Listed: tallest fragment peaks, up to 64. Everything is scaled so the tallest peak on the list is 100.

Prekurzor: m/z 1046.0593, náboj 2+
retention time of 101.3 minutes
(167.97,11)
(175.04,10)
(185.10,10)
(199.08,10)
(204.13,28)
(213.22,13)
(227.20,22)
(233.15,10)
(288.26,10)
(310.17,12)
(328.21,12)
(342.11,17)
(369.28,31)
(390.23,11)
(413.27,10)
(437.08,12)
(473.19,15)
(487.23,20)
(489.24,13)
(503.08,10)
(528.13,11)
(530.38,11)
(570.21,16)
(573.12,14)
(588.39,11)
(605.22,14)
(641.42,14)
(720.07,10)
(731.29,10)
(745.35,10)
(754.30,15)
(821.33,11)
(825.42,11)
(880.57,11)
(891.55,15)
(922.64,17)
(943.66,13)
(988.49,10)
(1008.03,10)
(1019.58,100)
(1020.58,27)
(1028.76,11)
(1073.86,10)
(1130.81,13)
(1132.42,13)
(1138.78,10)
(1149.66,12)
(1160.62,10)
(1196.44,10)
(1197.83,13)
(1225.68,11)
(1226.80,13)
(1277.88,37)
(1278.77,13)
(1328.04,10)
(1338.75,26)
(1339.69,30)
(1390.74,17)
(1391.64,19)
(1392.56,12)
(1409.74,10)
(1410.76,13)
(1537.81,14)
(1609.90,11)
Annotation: 570.21 y4; 641.42 y5 +A; 754.30 y6 +L; 825.42 y7 +A; 922.64 y8 +P; 1019.58 y9 +P; 1277.88 y11 +EE; 1390.74 y12 +L; 1537.81 y13 +F; 213.22 b2 +VI; 328.21 b3 +D; 943.66 b8; 185.10 a2; 310.17 y2 or b3-H2O; 1020.58 y9+i; 1278.77 y11+i
Best match: VIDPEFLEEPPALAFLYK - very strong, 99%
Mods: none
Chemical formula: C102H151N19O28
Monoisotopic mass: 2090.0976 Da
Precursor mass error: +3.1 ppm
Share of listed intensity explained: 35%
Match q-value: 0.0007
Species: Homo sapiens
Order taken from the database: V1-I2, P4-E5, F15-K18

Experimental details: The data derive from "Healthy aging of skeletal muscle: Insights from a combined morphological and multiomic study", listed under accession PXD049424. The biological source of the sample is Homo sapiens. Label-free proteomic profiling of healthy human skeletal muscle biopsies from two groups, to describe molecular differences in muscle under physiological conditions. The proteomes of the two groups were compared as part of a combined morphological, transcriptomic and proteomic study. Conditions of this sample: material: skeletal muscle biopsy; clinical group: healthy (no neuromuscular disorder); extract: whole tissue protein lysate, tryptic digest. Digestion was done with trypsin. Fragment spectra were generated by HCD and measured on Orbitrap Fusion Lumos. Fragment tolerance: 0.5 m/z.